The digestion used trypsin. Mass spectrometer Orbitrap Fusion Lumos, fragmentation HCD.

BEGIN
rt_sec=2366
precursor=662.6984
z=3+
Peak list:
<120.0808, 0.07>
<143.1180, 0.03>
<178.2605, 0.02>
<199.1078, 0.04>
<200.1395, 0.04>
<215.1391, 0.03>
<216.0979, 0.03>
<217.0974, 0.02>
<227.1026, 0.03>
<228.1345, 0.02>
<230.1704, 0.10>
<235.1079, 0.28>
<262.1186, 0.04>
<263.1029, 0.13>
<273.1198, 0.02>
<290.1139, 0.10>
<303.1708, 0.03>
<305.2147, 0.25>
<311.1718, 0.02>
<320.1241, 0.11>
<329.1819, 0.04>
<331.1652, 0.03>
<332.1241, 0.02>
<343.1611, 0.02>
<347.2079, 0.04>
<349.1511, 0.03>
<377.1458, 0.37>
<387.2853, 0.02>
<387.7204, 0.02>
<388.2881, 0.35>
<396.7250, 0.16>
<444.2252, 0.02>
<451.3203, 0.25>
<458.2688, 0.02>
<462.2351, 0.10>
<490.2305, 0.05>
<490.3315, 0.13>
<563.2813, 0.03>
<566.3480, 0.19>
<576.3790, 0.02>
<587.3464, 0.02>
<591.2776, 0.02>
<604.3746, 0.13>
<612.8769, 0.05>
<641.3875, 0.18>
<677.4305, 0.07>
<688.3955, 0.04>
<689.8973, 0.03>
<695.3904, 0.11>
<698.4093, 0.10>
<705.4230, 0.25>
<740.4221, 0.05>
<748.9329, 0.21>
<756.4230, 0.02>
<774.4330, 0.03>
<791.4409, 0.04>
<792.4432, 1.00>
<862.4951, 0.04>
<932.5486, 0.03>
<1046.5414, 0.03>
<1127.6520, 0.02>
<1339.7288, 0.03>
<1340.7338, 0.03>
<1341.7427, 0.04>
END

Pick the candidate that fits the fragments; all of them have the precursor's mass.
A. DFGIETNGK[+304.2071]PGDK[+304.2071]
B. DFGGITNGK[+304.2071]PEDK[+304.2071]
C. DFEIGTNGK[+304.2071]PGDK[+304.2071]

Pick B, DFGGITNGK[+304.2071]PEDK[+304.2071]. The number of matched b and y ions is 5 for A, 15 for B and 4 for C.

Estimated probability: 99%
Annotation:
| m/z | ion |
|---|---|
| 120.0808 | F immonium |
| 199.1078 | int PE-CO |
| 215.1391 | int IT |
| 216.0979 | int TN |
| 227.1026 | int PE |
| 228.1345 | int GGI |
| 235.1079 | a2 |
| 262.1186 | int FGG |
| 263.1029 | b2 |
| 273.1198 | int TNG |
| 305.2147 | tag ion |
| 311.1718 | int ITN-H2O |
| 320.1241 | b3 |
| 329.1819 | int ITN |
| 349.1511 | a4 |
| 377.1458 | b4 |
| 387.7204 | y4-H2O^2 |
| 396.7250 | y4^2 |
| 451.3203 | y1 |
| 462.2351 | a5 |
| 490.2305 | b5 |
| 490.3315 | int GK[+304.2071] |
| 563.2813 | a6 |
| 566.3480 | y2 |
| 591.2776 | b6 |
| 604.3746 | int NGK[+304.2071] |
| 612.8769 | y5^2 |
| 641.3875 | y6^2 |
| 689.8973 | y7-NH3^2 |
| 695.3904 | y3 |
| 698.4093 | y7^2 |
| 705.4230 | int TNGK[+304.2071] |
| 740.4221 | y8-NH3^2 |
| 748.9329 | y8^2 |
| 774.4330 | y4-H2O |
| 792.4432 | y4 |
| 862.4951 | y11^2 |